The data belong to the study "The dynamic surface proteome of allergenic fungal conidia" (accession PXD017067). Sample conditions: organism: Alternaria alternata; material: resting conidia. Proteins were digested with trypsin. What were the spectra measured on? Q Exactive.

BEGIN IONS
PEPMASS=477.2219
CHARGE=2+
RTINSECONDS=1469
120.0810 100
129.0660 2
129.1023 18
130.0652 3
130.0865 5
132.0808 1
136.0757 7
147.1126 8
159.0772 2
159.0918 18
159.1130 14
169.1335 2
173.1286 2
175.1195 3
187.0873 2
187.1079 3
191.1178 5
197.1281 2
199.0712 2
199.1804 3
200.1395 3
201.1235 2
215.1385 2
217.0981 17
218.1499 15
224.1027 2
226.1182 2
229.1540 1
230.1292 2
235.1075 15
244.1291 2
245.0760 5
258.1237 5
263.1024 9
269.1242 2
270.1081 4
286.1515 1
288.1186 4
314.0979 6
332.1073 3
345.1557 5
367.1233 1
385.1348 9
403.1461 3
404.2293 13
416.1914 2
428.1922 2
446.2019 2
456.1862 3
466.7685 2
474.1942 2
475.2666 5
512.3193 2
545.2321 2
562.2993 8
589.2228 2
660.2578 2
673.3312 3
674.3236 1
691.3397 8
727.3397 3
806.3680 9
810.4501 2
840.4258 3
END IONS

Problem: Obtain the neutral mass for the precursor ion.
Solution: 952.429 Da, calculated as (m/z − 1.00728) × 2.

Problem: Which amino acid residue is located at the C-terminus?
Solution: Lysine [K].

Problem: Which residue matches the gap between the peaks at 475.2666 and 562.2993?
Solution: The spacing of 87.0327 matches serine (S), whose residue mass is 87.0320.

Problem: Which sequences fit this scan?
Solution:
#1 FDESAWAK, near certain, 99%

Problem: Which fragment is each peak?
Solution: 120.0810: imm. F, 129.1023: y1-H2O, 130.0865: y1-NH3, 147.1126: y1, 159.0772: SA internal, 159.0918: imm. W, 200.1395: y2-H2O, 201.1235: y2-NH3, 218.1499: y2, 230.1292: AW-CO internal, 235.1075: a2, 245.0760: DE internal, 258.1237: AW internal, 263.1024: b2, 270.1081: ESA-H2O internal, 288.1186: ESA internal, 314.0979: DES-H2O internal, 332.1073: DES internal, 345.1557: SAW internal, 403.1461: DESA internal, 404.2293: y3, 416.1914: SAWA internal, 475.2666: y4, 562.2993: y5, 673.3312: y6-H2O, 691.3397: y6, 806.3680: y7

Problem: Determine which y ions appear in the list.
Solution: y1, y2, y3, y4, y5, y6 and y7.

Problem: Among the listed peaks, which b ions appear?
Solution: b2.